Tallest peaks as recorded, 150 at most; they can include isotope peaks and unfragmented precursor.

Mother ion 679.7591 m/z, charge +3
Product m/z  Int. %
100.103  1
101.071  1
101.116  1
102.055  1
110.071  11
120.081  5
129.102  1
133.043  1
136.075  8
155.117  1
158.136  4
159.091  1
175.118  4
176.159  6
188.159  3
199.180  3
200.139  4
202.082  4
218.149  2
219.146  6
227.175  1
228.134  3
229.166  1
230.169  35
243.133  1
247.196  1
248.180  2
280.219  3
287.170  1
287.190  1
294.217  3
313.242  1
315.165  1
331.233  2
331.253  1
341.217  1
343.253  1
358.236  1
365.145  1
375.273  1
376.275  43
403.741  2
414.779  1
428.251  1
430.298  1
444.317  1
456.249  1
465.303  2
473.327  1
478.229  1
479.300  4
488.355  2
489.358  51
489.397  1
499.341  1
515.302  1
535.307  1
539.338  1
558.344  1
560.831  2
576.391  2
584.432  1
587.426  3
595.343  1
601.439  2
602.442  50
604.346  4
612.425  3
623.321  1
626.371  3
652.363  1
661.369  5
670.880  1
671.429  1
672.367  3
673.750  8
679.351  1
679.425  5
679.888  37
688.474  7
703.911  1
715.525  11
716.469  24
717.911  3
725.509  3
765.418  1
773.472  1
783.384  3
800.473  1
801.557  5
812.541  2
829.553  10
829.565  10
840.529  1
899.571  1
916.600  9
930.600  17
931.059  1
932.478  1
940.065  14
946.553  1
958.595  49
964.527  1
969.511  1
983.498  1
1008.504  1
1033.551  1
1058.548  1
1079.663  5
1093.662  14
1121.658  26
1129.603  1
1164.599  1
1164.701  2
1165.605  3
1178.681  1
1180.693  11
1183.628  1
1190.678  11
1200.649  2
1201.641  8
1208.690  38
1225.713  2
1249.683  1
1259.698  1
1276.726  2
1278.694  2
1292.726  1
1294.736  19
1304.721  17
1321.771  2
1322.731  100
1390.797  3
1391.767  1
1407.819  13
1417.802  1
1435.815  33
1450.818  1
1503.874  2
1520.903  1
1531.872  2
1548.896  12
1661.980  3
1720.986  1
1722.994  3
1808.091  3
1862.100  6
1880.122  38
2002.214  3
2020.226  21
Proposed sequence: [TMT6plex]-K[TMT6plex]ELEYSNILLK[TMT6plex]
How sure: 99%
Competing matches: none
PTMs: a TMT 6/10/11-plex tag on the N-terminus, a TMT 6/10/11-plex tag on K1 and a TMT 6/10/11-plex tag on K11
Formula: C86[13C]12H164N17[15N]3O25
Calculated monoisotopic mass: 2036.2490 Da
Error: +3.2 ppm
Share of listed intensity explained: 69%
Protein match: Small ribosomal subunit protein uS10m (NEMVEDRAFT_v1g206833, A7S4U9)
Position in protein: 61-71
Species: Nematostella vectensis
Interpreted peaks:
376.275 y1
489.358 y2
602.442 y3
715.525 y4
829.565 y5
916.600 y6
1079.663 y7
1450.818 y10
587.426 b1
294.217 b1++
716.469 b2
829.553 b3
958.595 b4
1121.658 b5
1208.690 b6
1322.731 b7
1435.815 b8
1548.896 b9
1661.980 b10
584.432 y3-H2O
899.571 y6-NH3
1190.678 b6-H2O
1304.721 b7-H2O
1417.802 b8-H2O
1531.872 b9-NH3
688.474 a2
801.557 a3
930.600 a4
1093.662 a5
1180.693 a6
1294.736 a7
1407.819 a8
1520.903 a9
673.750 precursor-H2O+++
199.180 int. IL-CO
200.139 int. NI-CO
202.082 int. SN
227.175 int. IL
228.134 int. NI
243.133 int. EL
315.165 int. SNI
341.217 int. NIL
365.145 int. YSN
428.251 int. SNIL
478.229 int. YSNI
102.055 immonium E
136.075 immonium Y
230.169 whole tag

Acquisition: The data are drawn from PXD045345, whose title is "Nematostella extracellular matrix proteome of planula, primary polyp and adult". The sample was sourced from Nematostella vectensis. Sample details: material: decellularized mesoglea (extracellular matrix). Peptides were generated by digestion with trypsin. Acquisition instrument: Q Exactive.